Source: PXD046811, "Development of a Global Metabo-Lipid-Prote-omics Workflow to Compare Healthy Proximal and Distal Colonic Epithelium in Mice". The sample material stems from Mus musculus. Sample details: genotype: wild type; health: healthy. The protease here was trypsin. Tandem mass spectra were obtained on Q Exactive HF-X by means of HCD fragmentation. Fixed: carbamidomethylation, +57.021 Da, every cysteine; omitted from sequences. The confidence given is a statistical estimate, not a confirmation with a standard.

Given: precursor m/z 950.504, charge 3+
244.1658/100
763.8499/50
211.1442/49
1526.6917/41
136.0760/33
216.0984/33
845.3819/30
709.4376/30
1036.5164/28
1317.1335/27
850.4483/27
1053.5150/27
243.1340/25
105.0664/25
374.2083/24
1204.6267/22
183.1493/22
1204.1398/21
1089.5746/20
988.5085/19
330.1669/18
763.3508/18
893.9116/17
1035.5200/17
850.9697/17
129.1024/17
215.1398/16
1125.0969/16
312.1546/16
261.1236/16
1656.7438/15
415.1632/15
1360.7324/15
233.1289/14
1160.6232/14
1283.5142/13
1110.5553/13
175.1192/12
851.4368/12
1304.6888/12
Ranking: {"LESLSAATTFEPLEPVKDTDIQGFLK": "90%"}
PTMs: none
Calculated monoisotopic mass: 2848.4746 Da
Share of listed intensity explained: 24%
Taxon: Mus musculus
Residues whose order the peaks leave open: L1-E2, F10-E14, P15-K17, D18-K26
Assignments:
244.1658/100 unassigned
763.8499/50 unassigned
211.1442/49 unassigned
1526.6917/41 unassigned
136.0760/33 unassigned
216.0984/33 unassigned
845.3819/30 unassigned
709.4376/30 unassigned
1036.5164/28 y9
1317.1335/27 unassigned
850.4483/27 unassigned
1053.5150/27 unassigned
243.1340/25 b2
105.0664/25 unassigned
374.2083/24 unassigned
1204.6267/22 unassigned
183.1493/22 unassigned
1204.1398/21 y22^2
1089.5746/20 y19^2
988.5085/19 y17^2
330.1669/18 b3
763.3508/18 unassigned
893.9116/17 unassigned
1035.5200/17 unassigned
850.9697/17 unassigned
129.1024/17 y1-H2O
215.1398/16 a2
1125.0969/16 y20^2
312.1546/16 b3-H2O
261.1236/16 unassigned
1656.7438/15 unassigned
415.1632/15 unassigned
1360.7324/15 y12
233.1289/14 unassigned
1160.6232/14 y21^2
1283.5142/13 unassigned
1110.5553/13 unassigned
175.1192/12 unassigned
851.4368/12 unassigned
1304.6888/12 unassigned